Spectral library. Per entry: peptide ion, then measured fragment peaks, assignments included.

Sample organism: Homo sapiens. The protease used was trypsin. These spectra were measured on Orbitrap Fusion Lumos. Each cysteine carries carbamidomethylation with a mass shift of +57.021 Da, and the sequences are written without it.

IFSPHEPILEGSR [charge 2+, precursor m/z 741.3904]
101.0710 ... 3
110.0716 ... 5 = H immonium
120.0808 ... 5 = F immonium
175.1189 ... 5 = y1
178.3173 ... 5
200.1391 ... 9
207.1251 ... 3 = int. PH-28
228.1349 ... 7
233.1653 ... 15 = a2
235.1191 ... 27 = int. PH
249.0993 ... 3 = int. HE-18
261.1600 ... 13 = b2
267.1095 ... 16 = int. HE
292.1302 ... 5
297.1565 ... 7
299.0638 ... 7
304.1418 ... 7
313.1891 ... 4
319.1740 ... 7 = y3
348.1919 ... 7 = b3
364.1626 ... 11 = int. PHE
401.2140 ... 4
405.2107 ... 3
448.2150 ... 3 = y4
451.1942 ... 7 = int. SPHE
501.2664 ... 3
519.2742 ... 38 = y9^2+
524.2651 ... 6
554.3046 ... 3
558.7950 ... 4 = y10-18^2+
561.3025 ... 6 = y5
567.8006 ... 62 = y10^2+
582.3055 ... 7 = b5
598.2609 ... 3
602.3098 ... 9 = y11-18^2+
611.3181 ... 24 = y11^2+
612.3422 ... 3
675.8488 ... 3 = y12-18^2+
676.3479 ... 4 = y12-18^2+ M+1
684.8506 ... 8 = y12^2+
711.3483 ... 11 = b6
723.3706 ... 3
732.3931 ... 8 = precursor-18^2+
732.8914 ... 10 = precursor-18^2+ M+1
749.3975 ... 4
771.4388 ... 100 = y7
819.4366 ... 3
820.4342 ... 5
882.4658 ... 4 = y8-18
900.4824 ... 35 = y8
963.5492 ... 4
964.5370 ... 3
983.5034 ... 3
984.5015 ... 5
1037.5413 ... 17 = y9
1066.4950 ... 6
1067.5001 ... 11
1097.5977 ... 3
1134.5924 ... 21 = y10
1166.5854 ... 4
1167.5911 ... 5
1168.6211 ... 5
1221.6246 ... 18 = y11
1253.6066 ... 7
Certainty: 99%

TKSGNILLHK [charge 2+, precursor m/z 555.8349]
107.4896 ... 2
110.0715 ... 15 = H immonium
121.3673 ... 3
128.5174 ... 3
129.1025 ... 98 = y1-18
136.0763 ... 9
136.1865 ... 3
142.9951 ... 3
147.1133 ... 8 = y1
151.0845 ... 5
156.7491 ... 3
175.1196 ... 5
185.1284 ... 7
186.1251 ... 4
195.1117 ... 4
212.1395 ... 10 = b2-18
230.1506 ... 36 = b2
235.1181 ... 6
266.1613 ... 9 = y2-18
284.1735 ... 24 = y2
317.1847 ... 5 = b3
331.2217 ... 4
379.2480 ... 3 = y3-18
397.2579 ... 13 = y3
459.2009 ... 8
468.7650 ... 6
485.2674 ... 6
495.2210 ... 4
505.3148 ... 16 = y9^2+
510.3513 ... 4
523.2499 ... 27
546.8252 ... 15
547.3340 ... 8
566.7850 ... 9
598.3568 ... 6
661.8112 ... 4
687.8489 ... 13
714.4177 ... 6 = b7
726.4639 ... 5
735.4172 ... 11
743.8658 ... 5
794.4931 ... 12 = y7
798.1780 ... 4
827.5049 ... 6 = b8
828.3657 ... 6
863.5167 ... 14 = y8-18
864.5074 ... 5 = y8-17
881.5238 ... 100 = y8
895.4151 ... 6
920.5546 ... 4
964.5669 ... 7 = b9
1023.5127 ... 9
Certainty: 99%

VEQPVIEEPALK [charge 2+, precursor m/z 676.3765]
101.0658 ... 2
101.0712 ... 25 = Q immonium
102.0553 ... 2 = E immonium
129.1026 ... 3 = y1-18
130.0858 ... 3 = y1-17
130.6443 ... 3
133.0876 ... 2
136.0764 ... 5
147.1132 ... 7 = y1
169.1339 ... 9 = int. PV-28
185.1643 ... 3
194.5710 ... 3
197.1292 ... 8 = int. PV
201.1241 ... 22 = a2
202.1299 ... 3 = a2 M+1
229.1192 ... 35 = b2
240.0977 ... 8 = int. EQ-18
246.1444 ... 4
258.1093 ... 11 = int. EQ
260.1995 ... 4 = y2
284.0097 ... 4
310.2137 ... 5 = int. PVI
315.0410 ... 7
329.1827 ... 6 = a3
332.1611 ... 4
357.1784 ... 20 = b3
428.2892 ... 42 = y4
443.2708 ... 4
496.9924 ... 4
498.2940 ... 14 = y9^2+
553.3189 ... 37 = y10-18^2+
557.3321 ... 18 = y5
568.3007 ... 7 = int. PVIEE
668.3604 ... 4 = y6-18
678.3559 ... 6
686.3762 ... 29 = y6
783.8862 ... 8
784.3832 ... 9
799.4630 ... 28 = y7
849.4667 ... 6
880.4446 ... 4
898.5264 ... 13 = y8
995.5825 ... 100 = y9
1106.6199 ... 12 = y10-17
1123.6522 ... 6 = y10
Certainty: 99%

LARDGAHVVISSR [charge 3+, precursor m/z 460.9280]
100.9267 ... 2
106.2887 ... 1
110.0712 ... 8 = H immonium
129.1026 ... 4
130.0863 ... 3
132.7063 ... 2
136.0758 ... 6
149.0446 ... 7
149.0577 ... 2
167.0560 ... 4
173.0940 ... 2
175.1193 ... 2 = y1
178.3184 ... 5
185.1642 ... 2
189.0280 ... 2
197.8004 ... 2
204.3690 ... 2
223.0638 ... 3
225.0436 ... 4
235.1445 ... 9
292.2260 ... 2
322.6551 ... 5
341.0193 ... 22
347.1947 ... 23
349.1833 ... 5 = y3
359.0298 ... 100
361.1921 ... 18 = b7^2+
410.7244 ... 5 = b8^2+
418.2061 ... 3
429.0907 ... 67
445.1224 ... 10
446.2740 ... 6
456.2603 ... 4 = b4
545.9808 ... 2
561.3387 ... 25 = y5
584.3172 ... 9 = b6
644.3037 ... 4
654.5901 ... 2
660.4094 ... 9 = y6
671.1264 ... 3
721.3789 ... 8 = b7
1012.7957 ... 2
1097.8026 ... 2
1178.4048 ... 3
Certainty: 99%